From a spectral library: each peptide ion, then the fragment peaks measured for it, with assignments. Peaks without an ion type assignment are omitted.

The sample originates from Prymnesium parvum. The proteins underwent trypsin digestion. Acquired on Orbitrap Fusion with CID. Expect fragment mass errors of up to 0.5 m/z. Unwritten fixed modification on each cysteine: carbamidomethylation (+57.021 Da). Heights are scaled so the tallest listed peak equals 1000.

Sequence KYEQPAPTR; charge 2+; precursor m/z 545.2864
- 175.03 | 175 [y1]
- 258.09 | 93 [y2-18]
- 271.18 | 114 [y5^2]
- 292.17 | 173 [b2]
- 356.29 | 90 [y3-17]
- 373.24 | 826 [y3]
- 403.28 | 264 [b3-18]
- 421.21 | 164 [b3]
- 444.24 | 91 [y4]
- 524.32 | 57 [y5-17]
- 532.27 | 172 [b4-17]
- 536.31 | 130 [parent-18^2]
- 541.32 | 1000 [y5]
- 542.31 | 84 [y5 13C]
- 651.31 | 57 [y6-18]
- 652.41 | 76 [y6-17]
- 669.37 | 302 [y6]
- 717.24 | 61 [b6]
- 798.47 | 590 [y7]
- 799.46 | 342 [y7 13C]
- 961.50 | 763 [y8]
- 962.56 | 360 [y8 13C]
Posterior probability: 0.99